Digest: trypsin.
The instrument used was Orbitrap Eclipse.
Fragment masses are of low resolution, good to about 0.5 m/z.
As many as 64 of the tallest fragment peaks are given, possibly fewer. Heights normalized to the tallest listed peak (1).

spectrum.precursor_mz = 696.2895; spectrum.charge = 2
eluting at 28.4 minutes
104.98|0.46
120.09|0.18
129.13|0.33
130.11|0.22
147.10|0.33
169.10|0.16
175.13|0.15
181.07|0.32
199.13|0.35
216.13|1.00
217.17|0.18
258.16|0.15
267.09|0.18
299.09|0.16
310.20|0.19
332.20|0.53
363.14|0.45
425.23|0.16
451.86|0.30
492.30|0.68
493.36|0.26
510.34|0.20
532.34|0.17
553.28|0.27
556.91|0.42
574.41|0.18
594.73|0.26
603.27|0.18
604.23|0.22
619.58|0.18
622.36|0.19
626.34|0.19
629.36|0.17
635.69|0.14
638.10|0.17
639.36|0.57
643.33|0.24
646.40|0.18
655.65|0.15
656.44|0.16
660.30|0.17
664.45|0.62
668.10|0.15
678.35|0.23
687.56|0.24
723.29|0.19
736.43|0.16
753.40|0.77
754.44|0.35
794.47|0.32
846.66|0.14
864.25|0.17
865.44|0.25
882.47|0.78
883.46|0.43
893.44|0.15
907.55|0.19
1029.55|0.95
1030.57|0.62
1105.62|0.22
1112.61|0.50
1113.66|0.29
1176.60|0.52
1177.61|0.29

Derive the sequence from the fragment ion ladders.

The neutral mass is 1390.564 Da for the 2+ precursor at m/z 696.2895.

y series (read from the C-terminus; start 19.018, water plus a proton):
y1 147.10: +128.08 = K/Q
y3 332.20: +185.10 = a gap (could be A + N, or G + K/Q, in either order)
y4 492.30: +160.10 = C(+57.02)
y5 639.36: +147.06 = F
y6 753.40: +114.04 = N
y7 882.47: +129.07 = E
y8 1029.55: +147.08 = F
y9 1176.60: +147.05 = maybe F, or M(+15.99)
Spacing between the final y ion and MH+: 214.97 = a gap (could be K/Q + S, or N + T, in either order)

Reading from the N-terminal end, the b series starts at a proton (1.007):
b2 216.13: +215.12 = a gap (could be K/Q + S, or N + T, in either order)
b3 363.14: +147.01 = maybe F, or M(+15.99)
b4 510.34: +147.20 = F

These singly charged ions give only part of the sequence: [gap 215.12][gap 147.01]FENFC[+57.0215][gap 185.10](K/Q).

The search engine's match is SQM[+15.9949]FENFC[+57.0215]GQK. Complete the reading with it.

215.12 = SQ (calculated 215.091)
147.01 = M[+15.9949] (calculated 147.035)
185.10 = GQ (calculated 185.080)
Calculated mass 1390.565 Da; observed 1390.564 Da.

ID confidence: near certain
Labelled peaks: [(120.09, "Imm-F"), (129.13, "y1-H2O"), (147.10, "y1"), (199.13, "b2-NH3"), (216.13, "b2"), (258.16, "y2-NH3"), (332.20, "y3"), (363.14, "b3"), (492.30, "y4"), (493.36, "y4 13C"), (510.34, "b4"), (622.36, "y5-NH3 or b5-NH3"), (639.36, "y5"), (687.56, "precursor-H2O++"), (753.40, "y6"), (754.44, "y6 13C"), (865.44, "y7-NH3"), (882.47, "y7"), (883.46, "y7 13C"), (1029.55, "y8"), (1030.57, "y8 13C"), (1176.60, "y9"), (1177.61, "y9 13C")]